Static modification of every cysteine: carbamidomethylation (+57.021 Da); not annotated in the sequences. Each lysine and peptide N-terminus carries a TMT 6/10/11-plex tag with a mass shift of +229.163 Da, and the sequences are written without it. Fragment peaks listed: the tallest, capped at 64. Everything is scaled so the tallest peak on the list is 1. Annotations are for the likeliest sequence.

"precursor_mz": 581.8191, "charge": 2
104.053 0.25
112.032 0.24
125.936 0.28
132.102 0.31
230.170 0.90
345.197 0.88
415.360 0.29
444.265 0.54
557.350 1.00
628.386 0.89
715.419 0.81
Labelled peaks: [(132.102, "y1 +L"), (345.197, "b1 +D"), (444.265, "b2 +V"), (557.350, "b3 +L"), (628.386, "b4 +A"), (715.419, "b5 +S"), (104.053, "M immonium"), (230.170, "whole tag")]
Shortlist:
- DVLASMGQL (very strong, 99%)
Share of listed intensity explained: 87%; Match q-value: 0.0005; Protein: Myosin regulatory light chain 2, skeletal muscle isoform A (mylpfa, O93409); Organism: Danio rerio; Measured neutral mass: 1161.624 Da; Peptide ends: one end was not made by the enzyme; Stretches of unproven order: M6-Q8

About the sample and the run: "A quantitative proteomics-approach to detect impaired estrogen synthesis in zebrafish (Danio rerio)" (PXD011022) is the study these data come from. The sample derives from Danio rerio. Digestion enzyme: trypsin. The measurements were made on Q Exactive.